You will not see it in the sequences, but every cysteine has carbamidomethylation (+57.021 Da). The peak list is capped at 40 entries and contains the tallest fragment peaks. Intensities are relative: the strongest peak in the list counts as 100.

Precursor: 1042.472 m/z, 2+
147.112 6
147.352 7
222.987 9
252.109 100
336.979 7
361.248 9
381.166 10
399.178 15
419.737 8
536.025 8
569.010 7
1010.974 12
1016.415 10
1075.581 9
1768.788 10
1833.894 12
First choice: HNFSGDESAAFLANM(+15.99)DTLK
Reliability: highly likely
Mods: oxidation on M15
Theoretical neutral mass: 2082.9317 Da
Bond coverage: 5 of 18
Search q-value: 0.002
Organism: Nitrososphaera viennensis
Order not shown by the fragments: H1-N2, S4-A10, F11-D16, T17-L18
Matched peaks: 147.112 (y1), 252.109 (b2), 361.248 (y3), 381.166 (b3-H2O), 399.178 (b3), 1016.415 (b10), 1075.581 (y10-CH4SO)

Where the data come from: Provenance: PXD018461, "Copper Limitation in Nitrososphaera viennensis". Species: Nitrososphaera viennensis EN76. The digestion used trypsin. Acquired on Q Exactive Plus. These are deconvoluted peaks, so an ion of higher charge, the precursor included, can appear at its 1+ m/z.